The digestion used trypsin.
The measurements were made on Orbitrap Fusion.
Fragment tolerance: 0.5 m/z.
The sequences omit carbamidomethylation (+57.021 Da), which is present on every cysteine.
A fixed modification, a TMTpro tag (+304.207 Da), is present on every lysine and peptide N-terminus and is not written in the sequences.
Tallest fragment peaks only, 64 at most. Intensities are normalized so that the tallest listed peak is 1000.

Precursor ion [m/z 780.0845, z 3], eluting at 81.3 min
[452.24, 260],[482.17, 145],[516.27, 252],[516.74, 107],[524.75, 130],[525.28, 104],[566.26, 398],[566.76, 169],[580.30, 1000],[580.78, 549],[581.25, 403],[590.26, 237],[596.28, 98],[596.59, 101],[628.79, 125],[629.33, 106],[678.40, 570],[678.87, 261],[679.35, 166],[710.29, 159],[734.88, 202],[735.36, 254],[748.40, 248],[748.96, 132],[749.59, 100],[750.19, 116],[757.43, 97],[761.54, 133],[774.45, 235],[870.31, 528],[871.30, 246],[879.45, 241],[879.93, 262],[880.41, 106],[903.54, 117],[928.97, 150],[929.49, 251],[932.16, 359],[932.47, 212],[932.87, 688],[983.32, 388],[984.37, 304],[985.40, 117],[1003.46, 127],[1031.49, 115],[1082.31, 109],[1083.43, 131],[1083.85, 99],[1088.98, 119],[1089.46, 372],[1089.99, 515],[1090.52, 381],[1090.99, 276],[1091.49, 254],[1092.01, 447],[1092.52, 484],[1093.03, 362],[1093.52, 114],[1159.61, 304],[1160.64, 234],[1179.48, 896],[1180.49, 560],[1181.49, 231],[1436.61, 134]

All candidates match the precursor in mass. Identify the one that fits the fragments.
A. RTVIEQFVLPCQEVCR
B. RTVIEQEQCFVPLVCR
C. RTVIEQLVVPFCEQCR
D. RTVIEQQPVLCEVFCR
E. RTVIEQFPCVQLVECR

(D)

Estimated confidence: high, 99%
Interpreted peaks:
482.17  y3
581.25  y4
710.29  y5
870.31  y6
983.32  y7
1179.48  y9
590.26  y9 2+
774.45  b4
903.54  b5
452.24  b5 2+
1031.49  b6
516.27  b6 2+
1159.61  b7
580.30  b7 2+
628.79  b8 2+
678.40  b9 2+
735.36  b10 2+
879.45  b12 2+
929.49  b13 2+
757.43  b4-NH3
871.30  y6 M+1
984.37  y7 M+1
1160.64  b7 M+1
1180.49  y9 M+1